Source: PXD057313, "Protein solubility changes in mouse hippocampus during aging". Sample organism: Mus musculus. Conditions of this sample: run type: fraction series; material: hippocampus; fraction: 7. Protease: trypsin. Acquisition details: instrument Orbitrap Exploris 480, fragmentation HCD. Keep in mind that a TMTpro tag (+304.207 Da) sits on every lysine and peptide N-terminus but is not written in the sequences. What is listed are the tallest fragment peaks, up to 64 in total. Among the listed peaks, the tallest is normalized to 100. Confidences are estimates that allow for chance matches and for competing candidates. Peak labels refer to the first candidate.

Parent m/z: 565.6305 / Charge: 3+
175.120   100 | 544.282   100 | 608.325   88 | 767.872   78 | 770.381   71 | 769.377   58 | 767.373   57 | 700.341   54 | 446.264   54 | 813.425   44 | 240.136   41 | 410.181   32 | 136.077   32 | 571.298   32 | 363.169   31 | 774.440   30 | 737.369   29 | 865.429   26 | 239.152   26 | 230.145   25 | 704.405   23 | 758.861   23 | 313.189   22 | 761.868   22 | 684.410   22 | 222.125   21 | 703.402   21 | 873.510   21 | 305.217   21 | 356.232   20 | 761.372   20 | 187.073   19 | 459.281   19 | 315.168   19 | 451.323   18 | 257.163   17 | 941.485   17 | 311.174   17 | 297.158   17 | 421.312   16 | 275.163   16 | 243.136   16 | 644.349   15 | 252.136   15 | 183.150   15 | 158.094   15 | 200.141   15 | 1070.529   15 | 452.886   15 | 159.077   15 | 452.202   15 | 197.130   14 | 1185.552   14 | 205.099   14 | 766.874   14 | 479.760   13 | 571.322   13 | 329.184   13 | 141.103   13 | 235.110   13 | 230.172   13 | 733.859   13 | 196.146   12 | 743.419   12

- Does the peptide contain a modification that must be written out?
  No, none to report.

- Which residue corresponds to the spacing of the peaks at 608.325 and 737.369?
  The interval measures 129.044 and matches glutamate (E), residue mass 129.043.

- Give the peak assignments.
  175.120 -> y1 +R | 459.281 -> y3 +QR | 230.145 -> y3++ | 479.760 -> y7++ | 544.282 -> y8++ +E | 608.325 -> b3 +STD | 737.369 -> b4 +E | 865.429 -> b5 +Q | 158.094 -> y1-NH3 | 571.298 -> y4-NH3 | 700.341 -> y5-NH3 | 813.425 -> y6-NH3 | 941.485 -> y7-NH3 | 1070.529 -> y8-NH3 | 1185.552 -> y9-NH3 | 305.217 -> tag ion

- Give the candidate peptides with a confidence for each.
  STDEQLEEQRR
Reliability: 99%

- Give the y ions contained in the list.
  y1, y3, y7 and y8.

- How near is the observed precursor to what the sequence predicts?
  Since the calculated m/z is 565.6258, the error works out to +8.3 ppm.

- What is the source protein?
  Potassium channel tetramerisation domain containing 17 (Kctd17, E0CYQ0), residues 205 to 215.

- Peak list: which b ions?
  b3, b4 and b5.